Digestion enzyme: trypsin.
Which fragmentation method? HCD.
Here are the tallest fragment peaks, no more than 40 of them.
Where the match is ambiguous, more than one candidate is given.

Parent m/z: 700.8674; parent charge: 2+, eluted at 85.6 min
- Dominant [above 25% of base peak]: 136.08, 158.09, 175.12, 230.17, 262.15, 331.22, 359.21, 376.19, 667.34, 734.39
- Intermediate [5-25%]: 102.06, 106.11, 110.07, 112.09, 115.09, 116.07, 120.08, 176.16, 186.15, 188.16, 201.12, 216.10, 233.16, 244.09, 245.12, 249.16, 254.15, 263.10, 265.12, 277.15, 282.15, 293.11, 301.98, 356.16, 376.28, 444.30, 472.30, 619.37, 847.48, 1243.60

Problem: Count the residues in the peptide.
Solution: The peptide is 9 residues long.

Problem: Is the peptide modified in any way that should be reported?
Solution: Yes, this peptide has a TMT 6/10/11-plex tag on the N-terminus.

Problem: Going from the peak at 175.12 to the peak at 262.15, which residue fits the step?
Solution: The residue matching the gap of 87.03 is serine (S), residue mass 87.03.

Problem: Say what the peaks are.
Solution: y1 +R at 175.12, y2 +S at 262.15, y5 +LYE at 667.34, b1 +[TMT6plex]-E at 359.21, b2 +I at 472.30, b3 +F at 619.37, b4 +D at 734.39, b5 +L at 847.48, y1-NH3 at 158.09, y2-NH3 at 245.12, a1 at 331.22, a2 at 444.30, int. LY-CO at 249.16, int. FD at 263.10, int. YE-CO at 265.12, int. LY at 277.15, int. YE at 293.11, int. IFD at 376.19, immonium E at 102.06, immonium R-NH3 at 112.09, immonium F at 120.08, immonium Y at 136.08, whole tag at 230.17

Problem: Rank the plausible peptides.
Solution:
* [TMT6plex]-EIFDLYESR | very high